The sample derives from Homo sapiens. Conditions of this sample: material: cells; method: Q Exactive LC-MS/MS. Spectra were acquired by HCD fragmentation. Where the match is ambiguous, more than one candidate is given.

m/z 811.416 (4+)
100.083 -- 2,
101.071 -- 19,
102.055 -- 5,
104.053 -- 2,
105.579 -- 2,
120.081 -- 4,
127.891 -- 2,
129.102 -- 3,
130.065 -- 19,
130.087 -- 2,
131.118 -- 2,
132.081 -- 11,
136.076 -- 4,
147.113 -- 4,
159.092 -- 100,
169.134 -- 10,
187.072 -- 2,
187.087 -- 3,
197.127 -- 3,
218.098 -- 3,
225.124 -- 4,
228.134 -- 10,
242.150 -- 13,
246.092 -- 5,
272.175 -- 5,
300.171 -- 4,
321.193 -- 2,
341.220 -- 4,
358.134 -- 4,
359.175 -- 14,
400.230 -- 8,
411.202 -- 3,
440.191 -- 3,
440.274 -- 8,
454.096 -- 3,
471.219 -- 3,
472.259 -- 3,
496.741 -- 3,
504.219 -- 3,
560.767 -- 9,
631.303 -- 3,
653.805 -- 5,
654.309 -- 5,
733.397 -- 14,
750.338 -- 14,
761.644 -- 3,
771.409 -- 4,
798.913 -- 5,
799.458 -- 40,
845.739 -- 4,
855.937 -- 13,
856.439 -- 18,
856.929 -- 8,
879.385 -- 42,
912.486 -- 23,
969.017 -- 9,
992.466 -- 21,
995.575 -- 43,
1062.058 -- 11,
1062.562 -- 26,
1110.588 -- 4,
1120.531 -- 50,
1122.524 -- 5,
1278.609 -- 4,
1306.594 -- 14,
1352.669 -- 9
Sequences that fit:
1. VDRSYEELQWLLNMIQNDPVPYVRHK	very high, 99%
Modifications: none
Explained intensity: 87%
Source protein: Transcription initiation factor TFIID subunit 2 (TAF2, Q6P1X5)
Taxon: Homo sapiens
Neutral mass: 3241.635 Da
Order not shown by the fragments: V1-E6, I15-N17, P19-V20, P21-Y22, R24-H25
Assignments:
immonium Q: 101.071
immonium E: 102.055
immonium M: 104.053
y1-H2O: 129.102
y1-NH3: 130.087
immonium Y: 136.076
y1: 147.113
immonium W: 159.092
int(PV-CO): 169.134
int(PV): 197.127
int(LN): 228.134
int(LQ): 242.150
int(NM): 246.092
int(WL-CO): 272.175
int(WL): 300.171
int(LLN): 341.220
int(QND): 358.134
int(LNM): 359.175
y6++: 400.230
b7++: 440.191
y3: 440.274
int(IQND): 471.219
int(LLNM): 472.259
b8++: 496.741
b9++: 560.767
b10++: 653.805
b10++ M+1: 654.309
y12++: 733.397
b6: 750.338
y13++: 798.913
y6: 799.458
y14++: 855.937
y14++ M+1: 856.439
b7: 879.385
y15++: 912.486
y16++: 969.017
b8: 992.466
y8: 995.575
y17++: 1062.058
y17++ M+1: 1062.562
y9: 1110.588
b9: 1120.531
a10: 1278.609
b10: 1306.594
b22++: 1352.669